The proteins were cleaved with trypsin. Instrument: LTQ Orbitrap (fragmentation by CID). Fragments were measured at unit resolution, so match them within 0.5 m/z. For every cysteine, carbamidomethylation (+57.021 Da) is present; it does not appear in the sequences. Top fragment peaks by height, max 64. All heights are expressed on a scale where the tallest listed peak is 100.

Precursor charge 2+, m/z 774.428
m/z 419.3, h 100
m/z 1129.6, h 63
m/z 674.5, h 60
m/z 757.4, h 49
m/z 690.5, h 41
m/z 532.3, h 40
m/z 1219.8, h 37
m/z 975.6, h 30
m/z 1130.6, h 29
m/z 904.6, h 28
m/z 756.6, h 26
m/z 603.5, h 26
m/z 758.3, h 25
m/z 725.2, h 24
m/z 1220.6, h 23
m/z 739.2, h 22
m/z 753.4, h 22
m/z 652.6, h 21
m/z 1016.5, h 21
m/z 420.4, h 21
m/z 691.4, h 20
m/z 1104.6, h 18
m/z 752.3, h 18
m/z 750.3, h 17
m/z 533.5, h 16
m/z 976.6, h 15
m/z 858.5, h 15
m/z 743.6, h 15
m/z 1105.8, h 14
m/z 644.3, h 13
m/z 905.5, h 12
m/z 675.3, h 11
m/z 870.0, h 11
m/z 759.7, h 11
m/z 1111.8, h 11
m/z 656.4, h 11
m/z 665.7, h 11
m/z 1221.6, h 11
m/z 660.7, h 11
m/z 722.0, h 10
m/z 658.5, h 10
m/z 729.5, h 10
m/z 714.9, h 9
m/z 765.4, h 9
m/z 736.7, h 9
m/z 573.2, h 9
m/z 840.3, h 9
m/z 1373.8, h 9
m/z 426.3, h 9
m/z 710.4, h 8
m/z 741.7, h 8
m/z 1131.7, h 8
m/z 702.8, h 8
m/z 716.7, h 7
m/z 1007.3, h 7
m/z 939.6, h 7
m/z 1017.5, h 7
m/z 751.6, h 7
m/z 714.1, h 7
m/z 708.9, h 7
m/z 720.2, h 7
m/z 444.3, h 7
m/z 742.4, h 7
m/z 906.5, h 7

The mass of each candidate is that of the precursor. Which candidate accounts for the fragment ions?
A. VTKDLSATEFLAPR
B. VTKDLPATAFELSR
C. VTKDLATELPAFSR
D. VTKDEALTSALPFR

Answer D: VTKDEALTSALPFR. b and y ions matched in the spectrum: 9 for A, 8 for B, 10 for C and 18 for D.

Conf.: firm, 99%
Fragment ions: y3 419.3 | y3 isotope 420.4 | b4-H2O 426.3 | b4 444.3 | y4 532.3 | b5 573.2 | y5 603.5 | b6 644.3 | y12^2 674.5 | y6 690.5 | y6 isotope 691.4 | y13^2 725.2 | b7 757.4 | b7 isotope 758.3 | p-H2O^2 765.4 | b8 858.5 | y8 904.6 | y8 isotope 905.5 | y9 975.6 | y9 isotope 976.6 | b10 1016.5 | b10 isotope 1017.5 | y10 1104.6 | y10 isotope 1105.8 | b11-H2O 1111.8 | b11 1129.6 | b11 isotope 1130.6 | y11 1219.8 | y11 isotope 1220.6 | b13 1373.8